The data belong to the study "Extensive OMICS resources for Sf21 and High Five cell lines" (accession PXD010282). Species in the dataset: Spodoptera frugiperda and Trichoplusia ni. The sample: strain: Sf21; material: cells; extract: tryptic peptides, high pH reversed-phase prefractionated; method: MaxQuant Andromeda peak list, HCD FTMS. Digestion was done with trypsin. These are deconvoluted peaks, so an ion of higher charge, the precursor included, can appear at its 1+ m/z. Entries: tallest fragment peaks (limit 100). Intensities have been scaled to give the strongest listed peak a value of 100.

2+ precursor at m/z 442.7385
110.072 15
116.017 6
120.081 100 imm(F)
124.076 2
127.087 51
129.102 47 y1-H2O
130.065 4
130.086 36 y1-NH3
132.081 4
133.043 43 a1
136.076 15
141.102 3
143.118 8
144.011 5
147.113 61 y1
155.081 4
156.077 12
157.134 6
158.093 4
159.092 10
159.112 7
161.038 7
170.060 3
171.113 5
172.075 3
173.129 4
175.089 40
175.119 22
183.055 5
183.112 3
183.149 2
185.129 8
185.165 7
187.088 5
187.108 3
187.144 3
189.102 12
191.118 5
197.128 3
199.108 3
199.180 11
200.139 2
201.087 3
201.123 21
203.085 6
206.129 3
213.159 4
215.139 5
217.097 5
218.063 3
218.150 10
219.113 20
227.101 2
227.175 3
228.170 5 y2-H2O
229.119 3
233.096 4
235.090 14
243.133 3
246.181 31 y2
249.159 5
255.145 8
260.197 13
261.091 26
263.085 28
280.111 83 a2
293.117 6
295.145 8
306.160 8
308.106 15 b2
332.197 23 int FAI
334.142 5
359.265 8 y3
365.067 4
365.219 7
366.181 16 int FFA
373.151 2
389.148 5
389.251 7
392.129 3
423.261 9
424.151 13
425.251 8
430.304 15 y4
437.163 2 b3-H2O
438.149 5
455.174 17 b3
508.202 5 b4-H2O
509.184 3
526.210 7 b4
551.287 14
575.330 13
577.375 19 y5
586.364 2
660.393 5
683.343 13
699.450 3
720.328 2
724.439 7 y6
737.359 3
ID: C[+57.0215]FFAIVK
Assignment confidence: 99%
Calculated monoisotopic mass: 883.4626 Da
Matched intensity: 45%
Bonds covered: 6 of 6
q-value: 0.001
Order taken from the database: none